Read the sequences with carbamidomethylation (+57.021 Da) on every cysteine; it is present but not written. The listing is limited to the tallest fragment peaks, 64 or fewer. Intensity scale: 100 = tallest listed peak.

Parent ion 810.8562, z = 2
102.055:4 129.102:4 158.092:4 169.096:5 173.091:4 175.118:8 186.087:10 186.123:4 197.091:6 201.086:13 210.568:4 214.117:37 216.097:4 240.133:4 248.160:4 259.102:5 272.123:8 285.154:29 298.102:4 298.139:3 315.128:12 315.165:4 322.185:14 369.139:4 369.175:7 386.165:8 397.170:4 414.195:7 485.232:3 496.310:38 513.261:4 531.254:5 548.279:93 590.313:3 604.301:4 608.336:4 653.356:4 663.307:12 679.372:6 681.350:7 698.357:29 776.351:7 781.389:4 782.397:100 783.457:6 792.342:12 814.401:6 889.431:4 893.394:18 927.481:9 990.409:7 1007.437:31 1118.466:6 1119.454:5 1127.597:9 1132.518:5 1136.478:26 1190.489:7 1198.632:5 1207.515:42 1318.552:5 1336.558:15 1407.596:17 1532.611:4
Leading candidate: TNSGEGDAIGDSIDNR
Match confidence: 90%
Alternatives: nothing close
Mods: none
Elemental formula: C62H101N21O30
Monoisotopic mass: 1619.7023 Da
Precursor error: -2.8 ppm
Matched intensity: 5%
Bonds covered: 6 of 15
Neutral mass: 1619.698 Da
Peaks accounted for: 175.118 is y1, 604.301 is y5, 776.351 is y7, 889.431 is y8, 1132.518 is y11, 216.097 is b2, 158.092 is y1-17, 102.055 is imm. E

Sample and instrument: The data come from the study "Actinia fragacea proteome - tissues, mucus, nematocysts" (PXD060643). Material from Actinia fragacea was analysed. The sample: extract: SDT buffer protein extract, trypsin digest. Digested with trypsin. Data acquired on Q Exactive HF.